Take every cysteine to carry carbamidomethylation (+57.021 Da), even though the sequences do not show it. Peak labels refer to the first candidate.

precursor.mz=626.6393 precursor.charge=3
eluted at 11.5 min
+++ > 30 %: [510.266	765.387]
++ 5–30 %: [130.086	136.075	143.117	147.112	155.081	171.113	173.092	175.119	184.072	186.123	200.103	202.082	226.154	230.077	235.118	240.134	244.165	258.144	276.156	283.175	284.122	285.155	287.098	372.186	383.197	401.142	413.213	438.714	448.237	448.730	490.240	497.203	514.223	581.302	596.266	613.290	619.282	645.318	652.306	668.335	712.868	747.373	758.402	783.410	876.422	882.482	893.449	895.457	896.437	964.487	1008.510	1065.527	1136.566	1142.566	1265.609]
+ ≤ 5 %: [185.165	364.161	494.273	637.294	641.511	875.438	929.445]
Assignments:
147.112 → y1 +K
276.156 → y2 +E
413.213 → y3 +H
510.266 → y4 +P
581.302 → y5 +A
668.335 → y6 +S
765.387 → y7 +P
383.197 → y7^2+
893.449 → y8 +Q
964.487 → y9 +A
1065.527 → y10 +T
1136.566 → y11 +A
1265.609 → y12 +E
230.077 → b2 +ND
287.098 → b3 +G
401.142 → b4 +N
514.223 → b5 +L
613.290 → b6 +V
130.086 → y1-NH3
258.144 → y2-H2O
747.373 → y7-H2O
875.438 → y8-H2O
876.422 → y8-NH3
438.714 → y8-NH3^2+
596.266 → b6-NH3
202.082 → a2
155.081 → internal AT-H2O
173.092 → internal AT
200.103 → internal AQ
235.118 → internal PH
285.155 → internal GNL
364.161 → internal PHE
372.186 → internal ATAQ
490.240 → internal PSAPH
619.282 → internal PSAPHE
Peptide candidates:
1. NDGNLVEATAQPSAPHEK: 0.99
PTMs: none
Protein: Signal peptide peptidase-like 2A (SPPL2A, A0A8C0PN91)
Order taken from the database: N1-D2

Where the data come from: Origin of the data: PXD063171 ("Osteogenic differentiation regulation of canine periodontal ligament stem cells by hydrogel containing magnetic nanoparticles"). The sample was prepared from Canis lupus lupus. The sample: material: periodontal ligament stem cells. The protease here was trypsin. MS instrument: Q Exactive.